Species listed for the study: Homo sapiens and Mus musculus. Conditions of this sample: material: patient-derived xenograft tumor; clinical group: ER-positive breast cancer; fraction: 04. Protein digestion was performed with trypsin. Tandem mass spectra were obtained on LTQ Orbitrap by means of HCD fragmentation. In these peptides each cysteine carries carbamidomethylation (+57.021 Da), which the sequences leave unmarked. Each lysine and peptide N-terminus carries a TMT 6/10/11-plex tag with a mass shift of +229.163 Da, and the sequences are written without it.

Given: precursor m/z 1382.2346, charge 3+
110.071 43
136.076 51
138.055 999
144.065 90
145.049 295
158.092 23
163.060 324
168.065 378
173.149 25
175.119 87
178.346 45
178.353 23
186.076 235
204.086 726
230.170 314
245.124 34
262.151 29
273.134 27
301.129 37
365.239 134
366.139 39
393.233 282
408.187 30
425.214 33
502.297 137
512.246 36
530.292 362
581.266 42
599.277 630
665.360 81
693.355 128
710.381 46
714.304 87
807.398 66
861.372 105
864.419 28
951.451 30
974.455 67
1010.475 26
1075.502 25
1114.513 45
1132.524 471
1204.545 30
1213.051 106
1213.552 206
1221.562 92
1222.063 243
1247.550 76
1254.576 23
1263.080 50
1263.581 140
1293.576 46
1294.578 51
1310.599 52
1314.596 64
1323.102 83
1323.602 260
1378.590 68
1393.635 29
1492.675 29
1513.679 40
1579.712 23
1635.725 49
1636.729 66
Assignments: [(175.119, "y1 +R"), (262.151, "y2 +S"), (425.214, "y3 +Y"), (512.246, "y4 +S"), (599.277, "y5 +S"), (714.304, "y6 +D"), (861.372, "y7 +F"), (974.455, "y8 +L"), (1075.502, "y9 +T"), (1132.524, "y10 +G"), (1247.550, "y11 +D"), (1378.590, "y12 +M"), (1635.725, "y15 +GSL"), (393.233, "b1 +Y"), (530.292, "b2 +H"), (693.355, "b3 +Y"), (807.398, "b4 +N"), (864.419, "b5 +G"), (951.451, "b6 +S"), (1310.599, "b9 +LMD"), (158.092, "y1-NH3"), (245.124, "y2-NH3"), (408.187, "y3-NH3"), (581.266, "y5-H2O"), (1114.513, "y10-H2O"), (1293.576, "b9-NH3"), (365.239, "a1"), (502.297, "a2"), (665.360, "a3"), (138.055, "ox HexNAc fragment"), (144.065, "ox HexNAc fragment"), (168.065, "ox HexNAc-2H2O"), (186.076, "ox HexNAc-H2O"), (204.086, "ox HexNAc"), (366.139, "ox HexHexNAc"), (1221.562, "Y0^2+"), (1323.102, "Y1^2+"), (273.134, "HY-CO internal"), (301.129, "HY internal"), (110.071, "immonium H"), (136.076, "immonium Y"), (230.170, "intact tag"), (1222.063, "Y0^2+ isotope"), (1294.578, "b9-NH3 isotope"), (1636.729, "y15 isotope")]
Likeliest peptide: YHYN[Glycan:HexNAc2Hex8]GSLMDGTLFDSSYSR
Est. probability: 0.90
Molecular formula: C169[13C]4H263N28[15N]O85S | Precursor mass error: -3.7 ppm | Explained intensity: 79% | Backbone bonds with an ion: 18 of 18 | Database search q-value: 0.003 | Observed mass: 4143.682 Da | Order taken from the database: none